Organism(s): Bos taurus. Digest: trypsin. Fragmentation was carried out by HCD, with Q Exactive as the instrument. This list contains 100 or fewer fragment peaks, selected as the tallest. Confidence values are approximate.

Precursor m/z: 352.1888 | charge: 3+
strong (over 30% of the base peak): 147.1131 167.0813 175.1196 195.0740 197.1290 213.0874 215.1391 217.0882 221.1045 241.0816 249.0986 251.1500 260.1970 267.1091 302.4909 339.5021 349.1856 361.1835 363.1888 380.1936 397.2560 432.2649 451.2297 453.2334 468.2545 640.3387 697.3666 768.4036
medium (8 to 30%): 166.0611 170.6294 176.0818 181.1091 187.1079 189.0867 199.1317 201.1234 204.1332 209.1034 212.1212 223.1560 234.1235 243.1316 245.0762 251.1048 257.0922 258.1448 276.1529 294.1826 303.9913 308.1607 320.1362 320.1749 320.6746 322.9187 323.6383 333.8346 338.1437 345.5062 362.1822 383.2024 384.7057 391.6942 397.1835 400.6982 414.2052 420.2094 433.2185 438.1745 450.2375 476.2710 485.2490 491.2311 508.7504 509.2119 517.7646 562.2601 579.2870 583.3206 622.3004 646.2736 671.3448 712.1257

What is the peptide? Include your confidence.
* LHEAQLSEK (0.99)

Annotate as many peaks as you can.
m/z 147.1131: y1
m/z 276.1529: y2
m/z 363.1888: y3
m/z 476.2710: y4
m/z 251.1500: b2
m/z 380.1936: b3
m/z 451.2297: b4
m/z 579.2870: b5
m/z 258.1448: y2-H2O
m/z 362.1822: b3-H2O
m/z 433.2185: b4-H2O
m/z 562.2601: b5-NH3
m/z 223.1560: a2
m/z 320.1362: internal HEA-H2O
m/z 338.1437: internal HEA

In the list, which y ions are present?
y1, y2, y3 and y4.

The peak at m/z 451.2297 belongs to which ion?
At m/z 451.2297: b4, corresponding to the first 4 residues (LHEA), charge 1+.